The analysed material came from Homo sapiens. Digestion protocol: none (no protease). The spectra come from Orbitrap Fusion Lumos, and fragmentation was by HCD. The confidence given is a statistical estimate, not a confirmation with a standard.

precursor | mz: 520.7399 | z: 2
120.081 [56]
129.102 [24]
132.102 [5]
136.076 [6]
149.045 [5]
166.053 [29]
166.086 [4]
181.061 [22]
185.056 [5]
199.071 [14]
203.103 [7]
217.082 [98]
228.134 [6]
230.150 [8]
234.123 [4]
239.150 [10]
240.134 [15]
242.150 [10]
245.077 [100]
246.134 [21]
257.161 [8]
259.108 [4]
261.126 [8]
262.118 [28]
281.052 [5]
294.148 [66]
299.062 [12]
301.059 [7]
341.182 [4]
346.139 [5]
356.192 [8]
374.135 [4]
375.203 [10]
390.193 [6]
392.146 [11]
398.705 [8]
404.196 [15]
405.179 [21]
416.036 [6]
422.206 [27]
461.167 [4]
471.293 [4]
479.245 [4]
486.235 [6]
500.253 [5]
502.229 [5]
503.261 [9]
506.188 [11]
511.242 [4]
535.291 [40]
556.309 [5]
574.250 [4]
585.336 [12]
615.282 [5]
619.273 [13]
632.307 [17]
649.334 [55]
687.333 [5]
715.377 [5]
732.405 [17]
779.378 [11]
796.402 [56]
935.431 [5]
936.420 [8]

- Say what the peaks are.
  120.081 [immonium F], 166.053 [y1], 217.082 [a2], 228.134 [internal NL], 230.150 [y2-CH4SO], 234.123 [internal FN-CO], 242.150 [internal LQ], 245.077 [b2], 257.161 [internal QK], 262.118 [internal FN], 294.148 [y2], 356.192 [internal NLQ], 374.135 [b3-H2O], 375.203 [internal FNL], 390.193 [y6-NH3(2+)], 392.146 [b3], 398.705 [y6(2+)], 404.196 [y3-H2O], 405.179 [y3-NH3], 422.206 [y3], 471.293 [y4-CH4SO], 503.261 [internal FNLQ], 506.188 [b4], 535.291 [y4], 585.336 [y5-CH4SO], 619.273 [b5], 632.307 [y5-NH3], 649.334 [y5], 732.405 [y6-CH4SO], 779.378 [y6-NH3], 796.402 [y6]

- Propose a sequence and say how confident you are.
  1) DEFNLQKM(+15.99) (confidence 0.99)

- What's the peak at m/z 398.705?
  Assignment for m/z 398.705: y6(2+), i.e. the last 6 residues (FNLQKM), charge 2+.

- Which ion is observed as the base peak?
  It is b2 at m/z 245.077: the first 2 residues (DE), charge 1+.

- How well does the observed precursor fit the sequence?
  With a calculated m/z of 520.7395, the error comes to +0.8 ppm.